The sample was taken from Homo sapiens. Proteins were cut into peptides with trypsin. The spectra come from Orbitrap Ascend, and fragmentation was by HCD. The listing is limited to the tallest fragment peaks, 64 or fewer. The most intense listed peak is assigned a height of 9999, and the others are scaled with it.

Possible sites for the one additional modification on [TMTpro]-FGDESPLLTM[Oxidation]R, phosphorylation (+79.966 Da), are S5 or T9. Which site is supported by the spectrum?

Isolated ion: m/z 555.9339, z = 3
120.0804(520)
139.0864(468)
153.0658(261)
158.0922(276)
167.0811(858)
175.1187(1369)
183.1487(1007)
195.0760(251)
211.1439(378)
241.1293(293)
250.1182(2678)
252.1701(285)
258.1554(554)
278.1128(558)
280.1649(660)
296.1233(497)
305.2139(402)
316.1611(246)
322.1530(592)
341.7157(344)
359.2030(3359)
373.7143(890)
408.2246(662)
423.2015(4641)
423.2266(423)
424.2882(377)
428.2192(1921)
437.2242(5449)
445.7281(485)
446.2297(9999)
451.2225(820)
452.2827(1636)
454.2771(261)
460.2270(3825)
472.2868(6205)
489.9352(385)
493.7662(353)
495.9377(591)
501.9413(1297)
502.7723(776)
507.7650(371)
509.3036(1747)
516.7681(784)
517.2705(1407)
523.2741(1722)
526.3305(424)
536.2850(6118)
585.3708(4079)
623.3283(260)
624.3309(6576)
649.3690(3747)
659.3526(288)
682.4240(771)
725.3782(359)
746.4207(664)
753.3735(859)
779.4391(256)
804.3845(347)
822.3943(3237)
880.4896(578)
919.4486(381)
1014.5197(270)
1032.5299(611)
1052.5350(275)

Judged by y3+ at 423.2015, y4+ at 536.2850 and y5+ at 649.3690, the fit is to S5 and not to T9. Answer: S5 ([TMTpro]-FGDES[Phospho]PLLTM[Oxidation]R).

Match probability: 0.99
Ion assignments: 120.0804 is imm. F, 153.0658 is y2-NH3++, 158.0922 is y1-NH3+, 175.1187 is y1+, 258.1554 is y2-CH4SO+, 305.2139 is intact tag, 322.1530 is y2+, 341.7157 is y6-CH4SO++, 359.2030 is y3-CH4SO+, 373.7143 is y6++, 408.2246 is y7-H3PO4++, 423.2015 is y3+, 424.2882 is a1+, 452.2827 is b1+, 472.2868 is y4-CH4SO+, 509.3036 is b2+, 523.2741 is prec-H3PO4+++, 536.2850 is y4+, 585.3708 is y5-CH4SO+, 624.3309 is b3+, 649.3690 is y5+, 682.4240 is y6-CH4SO+, 725.3782 is a4+, 746.4207 is y6+, 753.3735 is b4+, 822.3943 is b5-H3PO4+, 919.4486 is b6-H3PO4+, 1032.5299 is b7-H3PO4+